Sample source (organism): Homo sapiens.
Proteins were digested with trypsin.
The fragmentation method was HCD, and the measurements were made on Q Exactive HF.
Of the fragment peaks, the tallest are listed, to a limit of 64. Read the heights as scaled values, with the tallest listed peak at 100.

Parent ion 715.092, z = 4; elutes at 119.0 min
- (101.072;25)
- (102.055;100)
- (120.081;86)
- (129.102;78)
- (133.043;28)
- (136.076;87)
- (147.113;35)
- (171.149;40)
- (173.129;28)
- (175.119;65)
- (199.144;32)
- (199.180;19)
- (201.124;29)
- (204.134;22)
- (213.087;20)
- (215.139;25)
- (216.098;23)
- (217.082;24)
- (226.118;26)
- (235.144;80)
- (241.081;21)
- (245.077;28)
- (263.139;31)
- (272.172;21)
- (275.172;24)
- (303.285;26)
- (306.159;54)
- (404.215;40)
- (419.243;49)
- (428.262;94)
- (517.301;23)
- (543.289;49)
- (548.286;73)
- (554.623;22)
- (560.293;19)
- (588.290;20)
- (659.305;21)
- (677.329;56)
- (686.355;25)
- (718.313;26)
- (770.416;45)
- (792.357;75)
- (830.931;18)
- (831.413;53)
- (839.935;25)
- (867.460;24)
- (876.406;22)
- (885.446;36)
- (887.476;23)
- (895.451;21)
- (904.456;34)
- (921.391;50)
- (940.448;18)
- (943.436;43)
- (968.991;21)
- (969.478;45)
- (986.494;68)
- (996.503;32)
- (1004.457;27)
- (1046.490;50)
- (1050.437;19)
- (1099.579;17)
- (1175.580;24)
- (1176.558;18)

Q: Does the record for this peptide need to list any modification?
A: No.

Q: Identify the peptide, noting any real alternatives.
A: ETIKENIKEHLLDDEEEDEEIMR [near certain]

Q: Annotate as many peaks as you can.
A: a(1) at 102.055; y(1) at 175.119; b(2)-H2O at 213.087; y(2) at 306.159; y(3) at 419.243; y(4) at 548.286; b(14)^3 at 560.293; y(5) at 677.329; y(6) at 792.357; b(14)-H2O^2 at 830.931; b(14)^2 at 839.935; b(15)-H2O^2 at 895.451; b(15)^2 at 904.456; y(7) at 921.391; y(8) at 1050.437

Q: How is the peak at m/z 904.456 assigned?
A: m/z: 904.456 | Ion: b(15)^2 | Description: the first 15 residues (ETIKENIKEHLLDDE), charge 2+